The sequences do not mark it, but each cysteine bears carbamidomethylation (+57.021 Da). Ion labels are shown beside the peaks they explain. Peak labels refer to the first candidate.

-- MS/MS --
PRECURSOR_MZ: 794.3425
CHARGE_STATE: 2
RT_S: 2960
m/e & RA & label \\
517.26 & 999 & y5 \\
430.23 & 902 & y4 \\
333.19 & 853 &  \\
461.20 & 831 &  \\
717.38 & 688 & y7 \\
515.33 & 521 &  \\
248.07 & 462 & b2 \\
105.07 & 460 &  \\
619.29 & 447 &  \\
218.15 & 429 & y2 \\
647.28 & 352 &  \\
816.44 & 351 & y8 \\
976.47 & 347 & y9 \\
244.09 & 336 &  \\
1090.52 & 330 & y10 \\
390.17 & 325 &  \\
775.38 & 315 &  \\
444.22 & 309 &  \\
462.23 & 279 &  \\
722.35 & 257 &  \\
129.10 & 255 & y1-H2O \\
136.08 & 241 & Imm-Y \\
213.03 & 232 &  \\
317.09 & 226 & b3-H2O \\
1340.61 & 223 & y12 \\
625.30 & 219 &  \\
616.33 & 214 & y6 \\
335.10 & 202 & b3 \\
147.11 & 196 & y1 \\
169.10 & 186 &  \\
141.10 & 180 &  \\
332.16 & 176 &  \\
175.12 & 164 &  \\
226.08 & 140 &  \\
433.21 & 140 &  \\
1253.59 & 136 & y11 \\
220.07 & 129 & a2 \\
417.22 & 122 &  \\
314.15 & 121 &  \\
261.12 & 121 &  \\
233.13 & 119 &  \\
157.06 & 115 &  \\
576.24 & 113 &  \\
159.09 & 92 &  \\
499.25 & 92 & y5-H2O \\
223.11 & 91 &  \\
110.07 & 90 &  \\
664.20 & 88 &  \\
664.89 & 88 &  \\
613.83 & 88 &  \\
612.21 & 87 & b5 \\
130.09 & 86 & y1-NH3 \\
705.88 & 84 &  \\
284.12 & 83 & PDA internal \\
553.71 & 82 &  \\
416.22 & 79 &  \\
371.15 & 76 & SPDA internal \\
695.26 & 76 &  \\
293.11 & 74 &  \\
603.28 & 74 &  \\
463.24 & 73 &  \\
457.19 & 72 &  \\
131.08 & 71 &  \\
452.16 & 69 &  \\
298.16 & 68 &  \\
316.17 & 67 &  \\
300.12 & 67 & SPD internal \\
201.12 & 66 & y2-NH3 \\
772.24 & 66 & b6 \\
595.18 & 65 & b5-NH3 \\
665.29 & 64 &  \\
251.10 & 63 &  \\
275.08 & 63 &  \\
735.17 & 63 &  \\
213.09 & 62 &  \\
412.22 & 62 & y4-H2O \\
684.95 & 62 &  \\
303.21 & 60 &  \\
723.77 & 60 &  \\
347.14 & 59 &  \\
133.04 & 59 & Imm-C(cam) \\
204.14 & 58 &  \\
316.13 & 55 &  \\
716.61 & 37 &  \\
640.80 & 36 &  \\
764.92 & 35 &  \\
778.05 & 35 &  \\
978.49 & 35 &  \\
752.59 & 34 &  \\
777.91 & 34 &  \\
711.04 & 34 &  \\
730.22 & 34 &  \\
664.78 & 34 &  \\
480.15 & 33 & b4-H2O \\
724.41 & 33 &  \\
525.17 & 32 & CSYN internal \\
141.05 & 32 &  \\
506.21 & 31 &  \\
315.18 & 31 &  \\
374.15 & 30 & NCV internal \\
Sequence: SCSYNCVTVSPDAK (99%)
Mods: only the fixed ones | Formula: C64H102N18O25S2 | Precursor error: -0.0 ppm | Explained intensity: 42% | Cleavages seen: 11 of 13 | Species: Homo sapiens | Residues whose order the peaks leave open: S1-C2, P11-D12

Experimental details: Derived from Homo sapiens. Conditions of this sample: material: ejaculated spermatozoa. Peptides were generated by digestion with trypsin. Fragmentation type: HCD.